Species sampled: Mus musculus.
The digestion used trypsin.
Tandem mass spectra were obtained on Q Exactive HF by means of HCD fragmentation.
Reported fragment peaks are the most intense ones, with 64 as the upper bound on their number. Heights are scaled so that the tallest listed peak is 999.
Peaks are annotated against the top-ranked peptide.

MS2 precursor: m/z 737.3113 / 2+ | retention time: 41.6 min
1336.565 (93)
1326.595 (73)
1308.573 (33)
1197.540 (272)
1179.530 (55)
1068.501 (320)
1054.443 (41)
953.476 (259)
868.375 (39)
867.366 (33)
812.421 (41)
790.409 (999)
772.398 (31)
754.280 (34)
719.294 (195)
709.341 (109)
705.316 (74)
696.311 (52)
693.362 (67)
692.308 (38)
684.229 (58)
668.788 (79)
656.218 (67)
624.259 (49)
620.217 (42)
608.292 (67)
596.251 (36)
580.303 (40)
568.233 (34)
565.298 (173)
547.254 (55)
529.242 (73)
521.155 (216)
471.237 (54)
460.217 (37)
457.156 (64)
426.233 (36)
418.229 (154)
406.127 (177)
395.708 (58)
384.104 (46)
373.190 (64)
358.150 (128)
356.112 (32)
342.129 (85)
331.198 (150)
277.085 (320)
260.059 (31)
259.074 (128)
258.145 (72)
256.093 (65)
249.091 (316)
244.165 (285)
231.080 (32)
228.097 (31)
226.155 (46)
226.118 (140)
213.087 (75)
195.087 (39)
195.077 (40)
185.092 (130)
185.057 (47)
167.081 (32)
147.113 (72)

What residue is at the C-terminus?
It is lysine (K).

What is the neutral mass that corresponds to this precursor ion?
By the relation M = (m/z − 1.00728) × 2, M is 1472.608 Da.

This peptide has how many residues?
12 amino acid residues.

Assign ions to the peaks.
147.113 (y1), 244.165 (y2), 331.198 (y3), 418.229 (y4), 565.298 (y5), 693.362 (y6), 790.409 (y7), 395.708 (y7^2), 953.476 (y8), 1068.501 (y9), 1197.540 (y10), 1326.595 (y11), 277.085 (b2), 406.127 (b3), 521.155 (b4), 226.155 (y2-18), 772.398 (y7-18), 1179.530 (y10-18), 1308.573 (y11-18), 213.087 (b2-64), 259.074 (b2-18), 342.129 (b3-64), 457.156 (b4-64), 620.217 (b5-64), 249.091 (a2), 705.316 (p-64^2), 167.081 (internal-SP-18), 185.092 (internal-SP), 226.118 (internal-PQ), 373.190 (internal-PQF), 460.217 (internal-PQFS), 547.254 (internal-PQFSS)

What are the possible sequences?
M[Oxidation]EEDYPQFSSPK
Est. probability: 99%